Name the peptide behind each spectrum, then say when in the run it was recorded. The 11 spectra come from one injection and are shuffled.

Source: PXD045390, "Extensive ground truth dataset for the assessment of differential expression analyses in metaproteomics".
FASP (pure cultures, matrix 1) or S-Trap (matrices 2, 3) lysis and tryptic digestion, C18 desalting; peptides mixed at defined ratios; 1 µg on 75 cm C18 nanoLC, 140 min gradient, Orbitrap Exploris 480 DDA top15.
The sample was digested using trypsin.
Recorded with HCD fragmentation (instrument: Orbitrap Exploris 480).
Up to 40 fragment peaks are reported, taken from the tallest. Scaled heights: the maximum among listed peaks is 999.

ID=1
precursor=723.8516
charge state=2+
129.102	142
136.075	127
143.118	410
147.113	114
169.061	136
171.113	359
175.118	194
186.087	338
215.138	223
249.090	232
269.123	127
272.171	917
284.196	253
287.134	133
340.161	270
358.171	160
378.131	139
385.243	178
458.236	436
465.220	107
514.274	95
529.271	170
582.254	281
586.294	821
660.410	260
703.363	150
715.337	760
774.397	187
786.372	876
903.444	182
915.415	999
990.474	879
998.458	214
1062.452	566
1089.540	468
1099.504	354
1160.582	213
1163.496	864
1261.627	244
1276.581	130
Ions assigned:
  175.118 y1 +R
  272.171 y2 +P
  458.236 y4 +GE
  529.271 y5 +A
  586.294 y6 +G
  715.337 y7 +E
  358.171 y7^2
  786.372 y8 +A
  915.415 y9 +E
  1062.452 y10 +M[+15.9949]
  1163.496 y11 +T
  582.254 y11^2
  1276.581 y12 +I
  171.113 b2 +GI
  284.196 b3 +I
  385.243 b4 +T
  998.458 y10-CH4SO
  1099.504 y11-CH4SO
  514.274 b5-H2O
  143.118 a2
  215.138 internal IT
  249.090 internal TM[+15.9949]
  378.131 internal TM[+15.9949]E
Likeliest peptide: GIITM[+15.9949]EAEGAGEPR (0.99)
Looks chimeric with: GQTAVSEAAQEIDK (2+), giving y1 147.113, b2 186.087, b3 287.134, y6 703.363, y7 774.397, y8 903.444, y9 990.474, y10 1089.540, y11 1160.582, y12 1261.627
Recorded at 59.6 min

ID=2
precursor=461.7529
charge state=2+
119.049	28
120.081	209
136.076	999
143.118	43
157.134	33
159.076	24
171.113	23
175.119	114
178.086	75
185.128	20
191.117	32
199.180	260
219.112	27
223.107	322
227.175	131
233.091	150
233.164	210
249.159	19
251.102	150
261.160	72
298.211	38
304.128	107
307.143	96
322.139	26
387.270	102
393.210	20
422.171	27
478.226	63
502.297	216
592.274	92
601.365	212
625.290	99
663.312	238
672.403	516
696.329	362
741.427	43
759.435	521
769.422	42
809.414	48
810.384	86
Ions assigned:
  175.119 y1 +R
  387.270 y3 +LV
  502.297 y4 +D
  601.365 y5 +V
  672.403 y6 +A
  759.435 y7 +S
  251.102 b2 +YS
  322.139 b3 +A
  741.427 y7-H2O
  233.091 b2-H2O
  304.128 b3-H2O
  223.107 a2
  143.118 internal AV-CO
  159.076 internal SA
  171.113 internal AV
  136.076 imm. Y
Likeliest peptide: YSAVDLVR (0.99)
Looks chimeric with: LFAGLDC[+57.0215]K (2+), giving b2 261.160, y2 307.143, y3 422.171, y5 592.274, y6 663.312, y7 810.384
Recorded at 67.7 min

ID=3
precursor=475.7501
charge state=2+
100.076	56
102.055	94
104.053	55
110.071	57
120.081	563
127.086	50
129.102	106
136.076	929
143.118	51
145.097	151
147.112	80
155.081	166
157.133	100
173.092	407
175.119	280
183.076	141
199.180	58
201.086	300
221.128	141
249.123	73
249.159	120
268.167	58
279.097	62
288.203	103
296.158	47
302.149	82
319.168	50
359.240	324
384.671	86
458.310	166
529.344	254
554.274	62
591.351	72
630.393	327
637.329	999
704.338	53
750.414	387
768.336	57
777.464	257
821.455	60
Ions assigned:
  175.119 y1 +R
  288.203 y2 +L
  359.240 y3 +A
  637.329 y5 +YD
  319.168 y5^2
  750.414 y6 +L
  821.455 y7 +A
  201.086 b2 +EA
  183.076 b2-H2O
  296.158 b3-H2O
  102.055 a1
  173.092 a2
  279.097 internal YD
  136.076 imm. Y
Likeliest peptide: EALYDALR (0.99)
Looks chimeric with: ATFTAGLIR (2+), giving y4 458.310, y5 529.344, y6 630.393, y7 777.464
Recorded at 73.2 min

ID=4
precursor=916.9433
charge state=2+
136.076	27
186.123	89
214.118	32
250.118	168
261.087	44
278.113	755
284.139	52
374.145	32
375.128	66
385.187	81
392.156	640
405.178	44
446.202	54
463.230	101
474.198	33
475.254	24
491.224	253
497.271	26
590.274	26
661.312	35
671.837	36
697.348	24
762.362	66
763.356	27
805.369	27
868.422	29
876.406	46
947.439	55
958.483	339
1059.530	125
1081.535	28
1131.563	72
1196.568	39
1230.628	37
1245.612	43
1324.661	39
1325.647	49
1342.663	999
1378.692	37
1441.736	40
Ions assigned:
  475.254 y4
  590.274 y5 +D
  661.312 y6 +A
  762.362 y7 +T
  958.483 y9 +PV
  1059.530 y10 +T
  1245.612 y11 +W
  1342.663 y12 +P
  671.837 y12^2
  1441.736 y13 +V
  278.113 b2 +NY
  392.156 b3 +N
  491.224 b4 +V
  1324.661 y12-H2O
  1325.647 y12-NH3
  261.087 b2-NH3
  374.145 b3-H2O
  375.128 b3-NH3
  474.198 b4-NH3
  250.118 a2
  463.230 a4
  186.123 internal NV-CO
  214.118 internal NV
  284.139 internal PW
  385.187 internal PWT
  136.076 imm. Y
Likeliest peptide: NYNVPWTPVTADNVDK (0.99)
Recorded at 95.0 min

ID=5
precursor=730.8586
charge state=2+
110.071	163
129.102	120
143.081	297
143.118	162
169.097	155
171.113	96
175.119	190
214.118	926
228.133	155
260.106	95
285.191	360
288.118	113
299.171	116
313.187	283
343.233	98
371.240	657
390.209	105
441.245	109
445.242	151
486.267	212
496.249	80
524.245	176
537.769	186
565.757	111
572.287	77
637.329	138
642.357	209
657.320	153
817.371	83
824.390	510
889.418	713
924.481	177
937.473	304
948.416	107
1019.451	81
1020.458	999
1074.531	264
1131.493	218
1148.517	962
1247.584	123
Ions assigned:
  175.119 y1 +R
  371.240 y3 +PV
  486.267 y4 +D
  642.357 y6 +GV
  889.418 y8 +C[+57.0215]S
  1020.458 y9 +M
  1148.517 y10 +Q
  1247.584 y11 +V
  143.081 b2 +AA
  214.118 b3 +A
  313.187 b4 +V
  441.245 b5 +Q
  572.287 b6 +M
  1131.493 y10-NH3
  565.757 y10-H2O^2
  285.191 a4
  143.118 internal AV-CO
  171.113 internal AV
  228.133 internal VQ
  260.106 internal QM
  299.171 internal AVQ
Likeliest peptide: AAAVQMC[+57.0215]SGVDPVR (0.90)
Recorded at 64.5 min

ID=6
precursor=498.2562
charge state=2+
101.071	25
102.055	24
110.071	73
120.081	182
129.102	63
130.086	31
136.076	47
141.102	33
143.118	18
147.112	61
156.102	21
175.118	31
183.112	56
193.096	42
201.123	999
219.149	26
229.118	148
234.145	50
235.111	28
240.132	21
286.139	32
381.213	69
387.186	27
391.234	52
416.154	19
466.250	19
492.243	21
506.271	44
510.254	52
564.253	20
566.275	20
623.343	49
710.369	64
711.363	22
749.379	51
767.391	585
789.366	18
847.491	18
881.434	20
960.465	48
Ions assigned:
  147.112 y1 +K
  234.145 y2 +S
  381.213 y3 +F
  510.254 y4 +E
  623.343 y5 +L
  710.369 y6 +S
  767.391 y7 +G
  229.118 b2 +DL
  286.139 b3 +G
  129.102 y1-H2O
  130.086 y1-NH3
  492.243 y4-H2O
  749.379 y7-H2O
  201.123 a2
  387.186 internal GSLE
  102.055 imm. E
  120.081 imm. F
Likeliest peptide: DLGSLEFSK (0.99)
Recorded at 82.8 min

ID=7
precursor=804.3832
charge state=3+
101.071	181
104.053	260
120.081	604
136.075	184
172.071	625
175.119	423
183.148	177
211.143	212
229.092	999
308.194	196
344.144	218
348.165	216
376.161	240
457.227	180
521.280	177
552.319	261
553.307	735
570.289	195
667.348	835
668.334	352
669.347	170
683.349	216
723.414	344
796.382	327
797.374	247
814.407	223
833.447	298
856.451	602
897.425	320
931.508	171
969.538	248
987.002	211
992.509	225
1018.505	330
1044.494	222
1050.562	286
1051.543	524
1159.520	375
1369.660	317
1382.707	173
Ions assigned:
  175.119 y1 +R
  521.280 y4 +FAQ
  796.382 y6 +QM[+15.9949]
  897.425 y7 +T
  1044.494 y8 +F
  1159.520 y9 +D
  1369.660 y11 +PI
  1018.505 y17^2
  172.071 b2 +NG
  229.092 b3 +G
  376.161 b4 +F
  683.349 b7 +PPL
  797.374 b8-NH3
  348.165 a4
  183.148 internal PL-CO
  211.143 internal PL
  308.194 internal PPL
  552.319 internal PPLMI
  667.348 internal PPLMID
  101.071 imm. Q
  104.053 imm. M
  120.081 imm. F
Likeliest peptide: NGGFPPLMIDPIDFTQM[+15.9949]FAQR (0.90)
Recorded at 129.7 min

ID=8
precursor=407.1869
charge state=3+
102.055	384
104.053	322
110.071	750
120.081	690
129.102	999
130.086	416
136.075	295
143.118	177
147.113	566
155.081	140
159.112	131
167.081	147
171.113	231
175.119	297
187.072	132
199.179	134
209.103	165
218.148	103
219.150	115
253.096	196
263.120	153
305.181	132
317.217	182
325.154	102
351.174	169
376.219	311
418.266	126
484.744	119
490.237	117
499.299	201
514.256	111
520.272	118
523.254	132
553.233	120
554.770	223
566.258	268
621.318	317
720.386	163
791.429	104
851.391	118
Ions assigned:
  147.113 y1 +K
  218.148 y2 +A
  305.181 y3 +S
  376.219 y4 +A
  523.254 y5 +M[+15.9949]
  566.258 b5
  129.102 y1-H2O
  130.086 y1-NH3
  102.055 imm. E
  104.053 imm. M
  110.071 imm. H
Likeliest peptide: LDHAEMM[+15.9949]ASAK (0.95); LDHAEM[+15.9949]MASAK (0.05)
Looks chimeric with: IGEMAVTHHAR (3+), giving b2 171.113, y1 175.119, y4 520.272, y5 621.318, y6 720.386, y7 791.429
Recorded at 36.4 min

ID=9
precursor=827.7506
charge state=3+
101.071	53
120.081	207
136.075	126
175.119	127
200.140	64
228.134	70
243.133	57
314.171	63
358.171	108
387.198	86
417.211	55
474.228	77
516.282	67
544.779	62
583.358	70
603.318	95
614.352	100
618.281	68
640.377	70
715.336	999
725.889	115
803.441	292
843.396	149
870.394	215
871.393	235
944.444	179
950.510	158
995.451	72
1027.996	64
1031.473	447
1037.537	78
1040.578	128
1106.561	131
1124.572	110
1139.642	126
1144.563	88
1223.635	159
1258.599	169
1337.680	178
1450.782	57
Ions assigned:
  175.119 y1 +R
  387.198 y3 +PD
  474.228 y4 +S
  618.281 y6 +GS
  715.336 y7 +P
  358.171 y7^2
  843.396 y8 +Q
  944.444 y9 +T
  1031.473 y10 +S
  1144.563 y11 +I
  1258.599 y12 +N
  583.358 b5
  640.377 b6 +G
  803.441 b7 +Y
  950.510 b8 +F
  1037.537 b9 +S
  1124.572 b10 +S
  1223.635 b11 +V
  1337.680 b12 +N
  1450.782 b13 +I
  725.889 b13^2
  1106.561 b10-H2O
  603.318 b11-H2O^2
  200.140 internal NI-CO
  228.134 internal NI
  243.133 internal LE
  314.171 internal LEA
  101.071 imm. Q
  120.081 imm. F
  136.075 imm. Y
Likeliest peptide: RLEALGYFSSVNISTQPGSSPDR (0.99)
Recorded at 97.1 min

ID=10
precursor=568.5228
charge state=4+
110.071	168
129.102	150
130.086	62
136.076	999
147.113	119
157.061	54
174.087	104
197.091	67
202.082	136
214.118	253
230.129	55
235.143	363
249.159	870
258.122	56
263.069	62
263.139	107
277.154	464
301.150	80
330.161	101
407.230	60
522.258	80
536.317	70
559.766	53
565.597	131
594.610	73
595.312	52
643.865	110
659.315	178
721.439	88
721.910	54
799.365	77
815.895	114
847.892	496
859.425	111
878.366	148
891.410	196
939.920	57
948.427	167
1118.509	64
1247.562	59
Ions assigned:
  147.113 y1 +K
  407.230 y3 +M[+15.9949]I
  522.258 y4 +D
  659.315 y5 +H
  330.161 y5^2
  859.425 y7 +SI
  1118.509 y10 +SGD
  559.766 y10^2
  1247.562 y11 +E
  799.365 y15^2
  847.892 y16^2 +P
  565.597 y16^3
  891.410 y17^2 +S
  594.610 y17^3
  948.427 y18^2 +N
  277.154 b2 +IY
  129.102 y1-H2O
  130.086 y1-NH3
  815.895 y16-CH4SO^2
  939.920 y18-NH3^2
  249.159 a2
  174.087 internal NS-CO
  202.082 internal NS
  214.118 internal VN
  235.143 internal YV-CO
  263.069 internal DM[+15.9949]
  263.139 internal YV
  301.150 internal VNS
  110.071 imm. H
  136.076 imm. Y
Likeliest peptide: IYVNSPGGHVESGDSIHDM[+15.9949]IK (0.99)
Recorded at 56.2 min

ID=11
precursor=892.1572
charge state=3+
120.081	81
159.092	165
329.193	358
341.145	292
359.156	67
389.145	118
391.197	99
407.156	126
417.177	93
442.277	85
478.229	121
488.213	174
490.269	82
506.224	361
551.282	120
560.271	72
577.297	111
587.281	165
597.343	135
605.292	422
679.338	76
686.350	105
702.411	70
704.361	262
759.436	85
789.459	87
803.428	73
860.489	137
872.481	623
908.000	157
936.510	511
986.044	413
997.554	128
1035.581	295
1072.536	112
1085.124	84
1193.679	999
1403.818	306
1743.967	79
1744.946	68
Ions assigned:
  329.193 y3 +PGR
  442.277 y4 +I
  789.459 y7 +FSI
  997.554 y9 +HA
  1193.679 y11 +PV
  597.343 y11^2
  1403.818 y13 +PI
  702.411 y13^2
  759.436 y14^2 +N
  1743.967 y16 +PE
  872.481 y16^2
  908.000 y17^2 +A
  936.510 y18^2 +G
  986.044 y19^2 +V
  1035.581 y20^2 +V
  359.156 b4
  506.224 b5 +F
  605.292 b6 +V
  704.361 b7 +V
  803.428 b8 +V
  341.145 b4-H2O
  488.213 b5-H2O
  587.281 b6-H2O
  686.350 b7-H2O
  478.229 a5
  577.297 a6
  391.197 internal GSFV
  407.156 internal DGSF
  551.282 internal PENPI
  120.081 imm. F
Likeliest peptide: VDGSFVVVGAPENPIPVHAFSIIPGR (0.90)
Recorded at 120.0 min